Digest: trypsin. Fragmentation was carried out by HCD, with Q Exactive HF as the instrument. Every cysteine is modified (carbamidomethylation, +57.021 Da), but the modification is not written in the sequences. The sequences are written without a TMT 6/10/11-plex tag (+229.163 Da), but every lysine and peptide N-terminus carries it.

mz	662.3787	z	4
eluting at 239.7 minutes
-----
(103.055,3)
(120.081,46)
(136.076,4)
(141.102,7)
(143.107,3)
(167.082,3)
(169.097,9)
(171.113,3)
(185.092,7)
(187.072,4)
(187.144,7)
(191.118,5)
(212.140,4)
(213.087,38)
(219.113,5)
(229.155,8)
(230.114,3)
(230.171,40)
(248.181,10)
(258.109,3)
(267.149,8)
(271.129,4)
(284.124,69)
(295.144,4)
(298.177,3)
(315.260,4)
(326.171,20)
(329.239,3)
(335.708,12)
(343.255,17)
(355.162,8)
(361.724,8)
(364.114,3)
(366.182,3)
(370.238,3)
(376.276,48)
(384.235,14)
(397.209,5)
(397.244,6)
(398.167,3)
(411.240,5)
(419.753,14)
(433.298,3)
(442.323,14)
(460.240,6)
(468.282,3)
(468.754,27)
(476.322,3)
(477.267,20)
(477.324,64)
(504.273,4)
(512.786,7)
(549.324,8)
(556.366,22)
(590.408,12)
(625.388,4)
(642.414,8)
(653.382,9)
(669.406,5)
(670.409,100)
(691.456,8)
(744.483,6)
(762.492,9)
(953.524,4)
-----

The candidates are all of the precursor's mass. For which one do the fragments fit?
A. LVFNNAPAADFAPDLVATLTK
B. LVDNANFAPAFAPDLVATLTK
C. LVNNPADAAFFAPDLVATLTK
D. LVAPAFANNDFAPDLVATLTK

Option C, LVNNPADAAFFAPDLVATLTK.

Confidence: 0.99
Fragment annotation: 120.08 imm(F), 141.10 internal PA-CO, 169.10 internal PA, 171.11 internal VA, 185.09 internal PD-CO, 187.07 internal AD, 191.12 internal AF-CO, 213.09 internal PD, 219.11 internal AF, 230.17 cleaved tag, 258.11 internal ADA, 267.15 internal FF-CO, 284.12 internal PAD, 295.14 internal FF, 315.26 a(1), 326.17 internal PDL, 343.26 b(1), 355.16 internal PADA, 366.18 internal AFF, 376.28 y(1), 397.21 internal APDL, 398.17 internal NPAD, 442.32 b(2), 477.32 y(2), 556.37 b(3), 590.41 y(3), 642.41 a(4), 653.38 b(4)-NH3, 670.41 b(4), 691.46 y(4), 744.48 y(5)-H2O, 762.49 y(5), 953.52 b(7)